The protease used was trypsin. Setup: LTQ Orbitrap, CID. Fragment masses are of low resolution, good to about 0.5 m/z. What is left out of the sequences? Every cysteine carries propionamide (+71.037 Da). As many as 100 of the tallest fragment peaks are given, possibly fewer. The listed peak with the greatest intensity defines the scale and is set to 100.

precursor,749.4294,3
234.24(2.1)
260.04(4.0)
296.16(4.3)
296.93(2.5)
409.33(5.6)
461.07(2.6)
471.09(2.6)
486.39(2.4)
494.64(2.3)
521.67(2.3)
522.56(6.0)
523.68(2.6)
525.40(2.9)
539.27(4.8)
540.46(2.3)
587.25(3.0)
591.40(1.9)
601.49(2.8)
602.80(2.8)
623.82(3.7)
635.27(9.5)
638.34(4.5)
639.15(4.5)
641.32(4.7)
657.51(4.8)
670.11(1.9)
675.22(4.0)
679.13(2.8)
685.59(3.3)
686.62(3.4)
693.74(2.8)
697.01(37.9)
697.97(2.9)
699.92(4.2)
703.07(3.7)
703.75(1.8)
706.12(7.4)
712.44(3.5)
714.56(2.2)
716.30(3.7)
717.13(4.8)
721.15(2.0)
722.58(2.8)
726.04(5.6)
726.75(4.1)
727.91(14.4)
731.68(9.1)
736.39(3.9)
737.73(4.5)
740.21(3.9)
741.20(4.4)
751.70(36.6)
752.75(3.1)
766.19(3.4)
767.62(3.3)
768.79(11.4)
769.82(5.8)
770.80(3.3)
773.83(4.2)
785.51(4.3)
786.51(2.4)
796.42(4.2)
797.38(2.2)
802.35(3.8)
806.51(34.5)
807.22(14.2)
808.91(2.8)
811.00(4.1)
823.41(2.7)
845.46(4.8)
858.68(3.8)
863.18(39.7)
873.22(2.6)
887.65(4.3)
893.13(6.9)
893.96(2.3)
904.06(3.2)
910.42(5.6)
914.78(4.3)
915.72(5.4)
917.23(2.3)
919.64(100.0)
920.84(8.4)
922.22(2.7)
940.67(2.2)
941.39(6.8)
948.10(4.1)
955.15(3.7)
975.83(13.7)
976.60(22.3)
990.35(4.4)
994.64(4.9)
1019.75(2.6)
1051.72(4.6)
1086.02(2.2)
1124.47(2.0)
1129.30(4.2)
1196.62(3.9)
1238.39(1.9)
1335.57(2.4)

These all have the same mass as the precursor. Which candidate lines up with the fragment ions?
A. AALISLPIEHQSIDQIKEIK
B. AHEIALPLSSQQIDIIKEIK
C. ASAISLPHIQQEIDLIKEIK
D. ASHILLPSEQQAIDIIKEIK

D, namely ASHILLPSEQQAIDIIKEIK. Matched b and y ions stand at 7 for A, 14 for B, 7 for C and 19 for D.

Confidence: 99%
Assigned peaks: b3+ at 296.16, b4+ at 409.33, b6+ at 635.27, y18+++ at 697.01, y14++ at 806.51, y7+ at 858.68, y15++ at 863.18, y16++ at 919.64, y17++ at 975.83